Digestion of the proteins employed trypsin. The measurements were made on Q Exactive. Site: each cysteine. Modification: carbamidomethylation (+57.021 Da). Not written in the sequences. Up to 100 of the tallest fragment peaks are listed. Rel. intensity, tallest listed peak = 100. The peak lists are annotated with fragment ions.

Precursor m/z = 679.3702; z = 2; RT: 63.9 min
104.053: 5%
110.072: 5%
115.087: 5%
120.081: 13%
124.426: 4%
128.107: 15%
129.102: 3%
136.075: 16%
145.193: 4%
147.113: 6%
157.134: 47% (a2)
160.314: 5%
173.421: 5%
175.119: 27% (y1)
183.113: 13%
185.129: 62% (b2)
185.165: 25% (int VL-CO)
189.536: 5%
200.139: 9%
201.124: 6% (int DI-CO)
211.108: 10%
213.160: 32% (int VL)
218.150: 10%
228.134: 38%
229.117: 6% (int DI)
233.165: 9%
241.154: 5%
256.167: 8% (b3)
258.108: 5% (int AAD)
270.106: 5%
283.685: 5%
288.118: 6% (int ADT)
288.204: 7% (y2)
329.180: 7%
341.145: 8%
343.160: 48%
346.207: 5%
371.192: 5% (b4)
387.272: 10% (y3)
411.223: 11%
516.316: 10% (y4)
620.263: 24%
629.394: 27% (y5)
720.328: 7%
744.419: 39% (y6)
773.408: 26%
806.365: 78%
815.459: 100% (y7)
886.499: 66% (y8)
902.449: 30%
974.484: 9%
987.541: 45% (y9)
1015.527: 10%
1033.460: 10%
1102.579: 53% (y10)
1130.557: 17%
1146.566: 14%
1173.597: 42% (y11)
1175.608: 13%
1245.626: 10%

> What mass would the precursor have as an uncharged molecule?
1356.726 Da. Working: subtract the proton mass 1.00728 from the m/z, then multiply by 2.

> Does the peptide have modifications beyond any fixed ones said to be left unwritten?
None.

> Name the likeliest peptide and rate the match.
LAADTAADIEVLR
Estimated probability: 99%

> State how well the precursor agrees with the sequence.
The theoretical value, m/z 679.3697, yields a relative error of +0.7 ppm.

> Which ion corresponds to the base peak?
At m/z 815.459: y7, corresponding to the last 7 residues (ADIEVLR), charge 1+.

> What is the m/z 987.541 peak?
The ion observed at m/z 987.541 is y9. It represents the last 9 residues (TAADIEVLR), charge 1+.

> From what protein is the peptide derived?
Dynein-1, subspecies f (Dhc98D, Q9VAV5), residues 4243 to 4255; number of other genes with the same peptide: 1.